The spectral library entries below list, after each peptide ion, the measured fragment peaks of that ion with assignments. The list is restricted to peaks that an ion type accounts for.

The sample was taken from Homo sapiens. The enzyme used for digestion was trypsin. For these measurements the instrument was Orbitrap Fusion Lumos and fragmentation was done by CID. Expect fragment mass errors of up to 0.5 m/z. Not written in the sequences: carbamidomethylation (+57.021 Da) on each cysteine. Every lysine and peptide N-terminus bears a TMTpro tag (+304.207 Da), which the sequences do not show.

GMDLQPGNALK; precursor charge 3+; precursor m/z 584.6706
425.4 32 b5²⁺
443.9 111 y6-NH3²⁺
451.3 268 y1
452.6 999 y6²⁺
564.4 251 y2
565.4 47 y2 M+1
573.0 38 y8²⁺
579.0 205 precursor-H2O³⁺
595.1 668 b9²⁺
608.3 34 b3
635.4 70 y3
636.4 26 y3 M+1
651.6 333 b10²⁺
721.4 16 b4
849.4 424 b5
850.6 179 b5 M+1
903.5 48 y6
904.6 15 y6 M+1
Conf.: very high